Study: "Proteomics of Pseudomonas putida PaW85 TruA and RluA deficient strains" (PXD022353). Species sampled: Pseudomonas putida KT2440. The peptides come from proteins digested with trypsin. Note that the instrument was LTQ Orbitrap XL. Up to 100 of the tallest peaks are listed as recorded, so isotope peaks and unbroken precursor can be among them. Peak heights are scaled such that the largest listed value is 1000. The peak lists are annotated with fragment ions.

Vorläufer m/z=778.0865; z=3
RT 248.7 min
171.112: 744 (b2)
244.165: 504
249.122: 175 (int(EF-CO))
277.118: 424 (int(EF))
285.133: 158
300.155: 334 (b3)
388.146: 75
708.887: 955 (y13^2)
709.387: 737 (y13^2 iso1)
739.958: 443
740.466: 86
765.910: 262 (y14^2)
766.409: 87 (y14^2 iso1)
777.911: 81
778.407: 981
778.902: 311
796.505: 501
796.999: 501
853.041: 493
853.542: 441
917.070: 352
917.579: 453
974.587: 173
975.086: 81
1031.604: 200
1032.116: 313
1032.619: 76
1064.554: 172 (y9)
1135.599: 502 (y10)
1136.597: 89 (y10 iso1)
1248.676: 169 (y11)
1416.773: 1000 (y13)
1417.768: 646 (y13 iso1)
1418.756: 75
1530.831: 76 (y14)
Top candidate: GIEFELLNPALADFDLEKLGK (probable)
Chemical formula: C108H170N24O33 | Precursor mass error: +0.6 ppm | Matched intensity: 50% | Backbone bonds with an ion: 7 of 20 | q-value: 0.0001 | Order not shown by the fragments: G1-I2, F4-L7, P9-A10, D13-K21